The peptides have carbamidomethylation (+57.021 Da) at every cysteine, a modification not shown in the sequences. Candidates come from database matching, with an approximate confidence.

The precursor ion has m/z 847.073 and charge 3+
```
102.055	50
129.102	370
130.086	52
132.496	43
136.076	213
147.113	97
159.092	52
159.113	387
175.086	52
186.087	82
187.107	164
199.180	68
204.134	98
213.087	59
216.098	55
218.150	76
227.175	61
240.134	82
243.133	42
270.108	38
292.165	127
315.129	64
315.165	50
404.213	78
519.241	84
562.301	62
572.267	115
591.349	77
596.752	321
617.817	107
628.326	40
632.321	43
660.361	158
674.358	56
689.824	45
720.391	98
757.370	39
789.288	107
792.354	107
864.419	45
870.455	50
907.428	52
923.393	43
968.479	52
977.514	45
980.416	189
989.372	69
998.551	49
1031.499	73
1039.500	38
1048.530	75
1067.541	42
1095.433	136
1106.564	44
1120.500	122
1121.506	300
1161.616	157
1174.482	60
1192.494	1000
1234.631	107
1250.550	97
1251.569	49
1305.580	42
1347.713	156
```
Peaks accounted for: 147.113: y1 | 204.134: y2 | 404.213: y4 | 519.241: y5 | 632.321: y6 | 792.354: y7 | 923.393: y8 | 980.416: y9 | 1095.433: y10 | 1192.494: y11 | 596.752: y11(2+) | 1305.580: y12 | 187.107: b2 | 591.349: b5 | 720.391: b6 | 1106.564: b9 | 1234.631: b10 | 617.817: b10(2+) | 1347.713: b11 | 674.358: b11(2+) | 129.102: y1-H2O | 130.086: y1-NH3 | 315.165: y3-H2O | 1174.482: y11-H2O | 159.113: a2 | 213.087: internal PD | 243.133: internal LE | 270.108: internal PDG | 292.165: internal YK | 102.055: immonium E | 136.076: immonium Y
Rank 1: SVYKLEKEEQIPDGMCIDAEGK (prob. 99%)
Elemental formula: C108H175N27O39S2
Calculated monoisotopic mass: 2538.1982 Da
Explained intensity: 64%
Backbone bonds with an ion: 15 of 21
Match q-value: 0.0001
Protein match: Regucalcin (RGN, Q15493)
Position in protein: 192-213
Protein's organism: Homo sapiens
Order taken from the database: S1-V2, Y3-L5, K7-E9, A19-E20

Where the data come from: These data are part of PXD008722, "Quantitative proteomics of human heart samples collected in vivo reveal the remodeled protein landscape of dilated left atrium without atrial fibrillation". Taxonomy: Homo sapiens. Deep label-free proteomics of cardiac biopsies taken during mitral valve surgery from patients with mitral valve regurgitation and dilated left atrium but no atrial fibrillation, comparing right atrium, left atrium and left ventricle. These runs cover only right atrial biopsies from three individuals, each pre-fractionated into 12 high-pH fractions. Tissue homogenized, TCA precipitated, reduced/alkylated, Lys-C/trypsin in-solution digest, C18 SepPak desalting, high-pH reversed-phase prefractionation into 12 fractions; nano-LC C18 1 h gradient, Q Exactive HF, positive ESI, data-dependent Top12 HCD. Proteins were cut into peptides with trypsin. Fragmentation technique: HCD.